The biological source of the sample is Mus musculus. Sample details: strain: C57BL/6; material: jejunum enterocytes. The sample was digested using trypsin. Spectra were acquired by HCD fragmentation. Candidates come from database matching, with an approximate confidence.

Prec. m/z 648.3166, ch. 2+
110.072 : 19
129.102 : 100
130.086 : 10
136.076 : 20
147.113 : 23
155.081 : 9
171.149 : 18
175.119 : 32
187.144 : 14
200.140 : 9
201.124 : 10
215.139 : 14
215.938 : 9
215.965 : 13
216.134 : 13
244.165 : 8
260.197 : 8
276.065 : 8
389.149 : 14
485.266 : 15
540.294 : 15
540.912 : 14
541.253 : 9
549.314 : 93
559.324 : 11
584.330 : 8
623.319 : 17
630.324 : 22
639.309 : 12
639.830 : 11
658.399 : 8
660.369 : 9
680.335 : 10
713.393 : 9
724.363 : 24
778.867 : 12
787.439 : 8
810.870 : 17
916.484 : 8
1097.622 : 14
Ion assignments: y1 +R 175.119; y5 623.319; y6 +T 724.363; y9++ +DNQ 541.253; b2 +LT 215.139; y5-CH4SO 559.324; y6-CH4SO 660.369; a2 187.144; prec-H2O++ 639.309
Peptide: LTDNQTSTM[+15.9949]IR
ID confidence: very likely, 90%
Modified residues: oxidation on M9 | Theoretical neutral mass: 1294.6187 Da | Precursor mass error: -0.1 ppm | Backbone bonds with an ion: 4 of 10 | Protein: Protein argonaute-2 (Ago2, Q8CJG0) | Residues: 357-367 | Protein's organism: Mus musculus | Measured neutral mass: 1294.619 Da